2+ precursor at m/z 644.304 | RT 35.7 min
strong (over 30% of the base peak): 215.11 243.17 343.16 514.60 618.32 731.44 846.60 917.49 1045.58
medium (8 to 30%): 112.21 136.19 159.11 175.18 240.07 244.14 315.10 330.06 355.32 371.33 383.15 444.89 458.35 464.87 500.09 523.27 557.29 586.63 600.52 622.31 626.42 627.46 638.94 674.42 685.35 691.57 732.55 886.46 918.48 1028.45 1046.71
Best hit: LEQADIC(cam)DPAR (prob. 99%)
Elemental formula: C52H86N16O20S
Theoretical neutral mass: 1286.5925 Da
Explained intensity: 61%
Bonds covered: 7 of 10
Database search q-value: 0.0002
Neutral mass: 1286.593 Da
Stretches of unproven order: L1-E2, D8-A10
Peak assignments:
- 343.16: y3 or a3
- 618.32: y5
- 215.11: a2
- 846.60: y7
- 1045.58: y9
- 917.49: y8
- 243.17: b2
- 731.44: y6
- 1046.71: y9+i
- 918.48: y8+i
- 371.33: b3
- 458.35: y4
- 557.29: b5
- 175.18: y1
- 523.27: y9(2+)

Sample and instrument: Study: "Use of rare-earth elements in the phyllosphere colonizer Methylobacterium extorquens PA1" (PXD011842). The sample is from Methylorubrum extorquens PA1. Sample details: strain: PA1; material: bacterial cells. The proteins underwent trypsin digestion. Measured on Orbitrap Fusion (HCD). MS2 resolution: low (0.5 m/z tolerance).